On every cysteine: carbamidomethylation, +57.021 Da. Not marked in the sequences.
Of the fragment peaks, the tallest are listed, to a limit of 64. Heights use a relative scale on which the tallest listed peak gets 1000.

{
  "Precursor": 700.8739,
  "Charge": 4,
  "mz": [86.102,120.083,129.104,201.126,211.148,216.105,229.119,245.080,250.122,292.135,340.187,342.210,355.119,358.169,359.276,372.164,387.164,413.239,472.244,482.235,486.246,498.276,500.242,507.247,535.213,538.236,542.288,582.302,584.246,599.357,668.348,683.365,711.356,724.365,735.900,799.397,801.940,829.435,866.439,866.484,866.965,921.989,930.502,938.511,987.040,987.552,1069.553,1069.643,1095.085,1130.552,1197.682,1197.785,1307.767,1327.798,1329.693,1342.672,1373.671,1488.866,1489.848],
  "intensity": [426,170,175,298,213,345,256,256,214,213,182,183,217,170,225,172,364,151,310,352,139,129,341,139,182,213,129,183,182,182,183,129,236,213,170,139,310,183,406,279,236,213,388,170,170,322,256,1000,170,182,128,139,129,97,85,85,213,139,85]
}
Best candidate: AAEDLLSQIQENYQKPLEELEVLK, 0.90
Modifications: none
Chemical formula: C124H202N30O43
Calculated mass: 2799.4542 Da
Precursor error: +4.4 ppm
Explained intensity: 28%
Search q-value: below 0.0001
Species: Homo sapiens
Neutral mass: 2799.466 Da
Order taken from the database: E3-L5, L6-Q8, N12-Q14, P16-K24
Fragment ions: y_1-18 129.104, int PLE 340.187, a_5 472.244, b_5 500.242, int QENY 535.213, y_10(2+) 599.357, int PLEELE 711.356, y_12-18(2+) 735.900, y_13(2+) 801.940, b_15(2+) 866.439, y_15-17(2+) 921.989, y_15(2+) 930.502, y_16(2+) 987.040, b_10 1069.553, y_11-18 1307.767, y_22(2+) 1329.693

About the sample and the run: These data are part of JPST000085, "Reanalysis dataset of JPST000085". Material from Homo sapiens was analysed. Sample conditions: strain: 585A1 induced pluripotent stem cell line; material: cells. The digesting enzyme was trypsin. Run on TripleTOF 5600.